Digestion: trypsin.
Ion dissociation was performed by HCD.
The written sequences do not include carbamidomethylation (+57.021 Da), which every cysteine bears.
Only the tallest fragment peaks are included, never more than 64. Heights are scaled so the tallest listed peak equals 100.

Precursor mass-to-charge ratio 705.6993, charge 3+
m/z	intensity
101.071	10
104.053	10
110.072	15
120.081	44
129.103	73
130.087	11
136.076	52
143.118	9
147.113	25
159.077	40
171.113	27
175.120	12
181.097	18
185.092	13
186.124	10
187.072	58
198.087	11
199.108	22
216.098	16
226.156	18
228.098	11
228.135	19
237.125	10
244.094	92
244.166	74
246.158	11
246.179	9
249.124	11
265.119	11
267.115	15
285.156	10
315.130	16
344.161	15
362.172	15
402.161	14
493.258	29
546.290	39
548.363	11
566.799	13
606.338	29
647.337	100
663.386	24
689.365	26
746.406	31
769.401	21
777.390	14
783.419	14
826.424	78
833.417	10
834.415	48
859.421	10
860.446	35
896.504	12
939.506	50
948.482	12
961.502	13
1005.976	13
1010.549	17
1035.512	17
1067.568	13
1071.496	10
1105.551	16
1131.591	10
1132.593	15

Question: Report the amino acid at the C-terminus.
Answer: K, that is, lysine.

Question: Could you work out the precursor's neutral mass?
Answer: 2114.076 Da, obtained as 3 × (m/z − 1.00728).

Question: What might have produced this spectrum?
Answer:
  (+43.01)-AGIAHLYGIAGSTNVTGDQVK	0.99

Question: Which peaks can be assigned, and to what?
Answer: 101.071 imm. Q, 110.072 imm. H, 129.103 y1-H2O, 130.087 y1-NH3, 136.076 imm. Y, 147.113 y1, 198.087 AGS-H2O internal, 216.098 AGS internal, 246.179 y2, 285.156 b3, 402.161 TGDQ internal, 493.258 b5, 546.290 y5, 606.338 b6, 647.337 y6, 746.406 y7, 769.401 b7, 826.424 b8, 860.446 y8, 939.506 b9, 961.502 y9, 1010.549 b10, 1067.568 b11, 1105.551 y11

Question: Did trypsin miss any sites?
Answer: None present.

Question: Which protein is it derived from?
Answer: Fructose-1,6-bisphosphatase 1 (FBP1, P09467), residues 52 to 72.